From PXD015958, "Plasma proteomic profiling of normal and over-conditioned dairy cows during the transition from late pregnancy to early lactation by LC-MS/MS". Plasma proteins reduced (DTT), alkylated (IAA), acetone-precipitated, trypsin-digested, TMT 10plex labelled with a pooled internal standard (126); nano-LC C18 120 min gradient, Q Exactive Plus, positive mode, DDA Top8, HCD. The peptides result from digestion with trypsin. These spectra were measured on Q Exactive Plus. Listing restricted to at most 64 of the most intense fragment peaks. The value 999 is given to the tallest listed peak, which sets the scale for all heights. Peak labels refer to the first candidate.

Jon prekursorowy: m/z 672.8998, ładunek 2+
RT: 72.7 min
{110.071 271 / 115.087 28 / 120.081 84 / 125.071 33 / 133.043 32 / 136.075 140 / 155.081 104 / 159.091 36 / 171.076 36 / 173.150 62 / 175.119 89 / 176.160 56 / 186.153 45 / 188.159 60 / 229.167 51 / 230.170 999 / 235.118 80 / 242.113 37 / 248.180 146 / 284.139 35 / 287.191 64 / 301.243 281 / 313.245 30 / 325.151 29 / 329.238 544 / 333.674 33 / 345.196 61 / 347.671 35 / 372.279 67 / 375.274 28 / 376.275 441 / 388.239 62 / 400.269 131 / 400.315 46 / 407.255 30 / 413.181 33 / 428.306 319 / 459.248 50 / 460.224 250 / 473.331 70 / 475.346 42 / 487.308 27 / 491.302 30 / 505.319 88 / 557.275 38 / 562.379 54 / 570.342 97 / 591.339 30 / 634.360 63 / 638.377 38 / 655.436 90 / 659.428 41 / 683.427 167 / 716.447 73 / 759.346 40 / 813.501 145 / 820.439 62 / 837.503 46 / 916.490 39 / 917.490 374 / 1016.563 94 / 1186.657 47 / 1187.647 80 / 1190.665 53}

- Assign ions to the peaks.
  376.275 is y1, 505.319 is y2, 634.360 is y3, 820.439 is y4, 917.490 is y5, 459.248 is y5^2, 1016.563 is y6, 329.238 is b1, 428.306 is b2, 487.308 is y2-H2O, 301.243 is a1, 400.315 is a2, 413.181 is internal PWE, 159.091 is immonium W, 230.170 is cleaved tag

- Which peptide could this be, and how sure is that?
  [TMT6plex]-VVPWEEK[TMT6plex] - 99%

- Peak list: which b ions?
  b1 and b2.

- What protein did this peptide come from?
  Kininogen-2 (KNG2, P01045), residues 354 to 360; the same sequence is also encoded elsewhere (other genes: 1).

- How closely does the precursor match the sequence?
  Expected m/z 672.9000; deviation -0.3 ppm.

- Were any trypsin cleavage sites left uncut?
  The peptide contains none.